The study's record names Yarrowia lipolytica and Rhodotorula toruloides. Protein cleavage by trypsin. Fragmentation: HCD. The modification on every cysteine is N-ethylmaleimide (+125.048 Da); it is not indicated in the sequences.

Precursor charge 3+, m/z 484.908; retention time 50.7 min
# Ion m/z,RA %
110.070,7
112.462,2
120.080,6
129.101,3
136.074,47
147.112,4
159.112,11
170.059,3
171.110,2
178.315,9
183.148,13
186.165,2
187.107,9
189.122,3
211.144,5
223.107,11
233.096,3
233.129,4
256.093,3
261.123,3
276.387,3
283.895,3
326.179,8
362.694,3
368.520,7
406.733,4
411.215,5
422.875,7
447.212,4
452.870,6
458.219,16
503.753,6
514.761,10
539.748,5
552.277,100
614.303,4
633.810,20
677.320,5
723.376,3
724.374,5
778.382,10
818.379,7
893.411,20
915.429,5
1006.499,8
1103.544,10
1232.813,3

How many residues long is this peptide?
Residues: 13.

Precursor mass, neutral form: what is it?
It comes to 1451.702 Da, via (m/z − 1.00728) × 3.

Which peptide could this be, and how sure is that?
* VSYPIDESHVHLG | very strong

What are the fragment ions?
y2 189.122
y3 326.179
y7 778.382
y8 893.411
y8++ 447.212
y9 1006.499
y9++ 503.753
y10 1103.544
y10++ 552.277
y10+++ 368.520
y11++ 633.810
y11+++ 422.875
y12++ 677.320
b2 187.107
a2 159.112
internal PI-CO 183.148
internal PI 211.144
internal YP-CO 233.129
internal YP 261.123
Imm-H 110.070
Imm-Y 136.074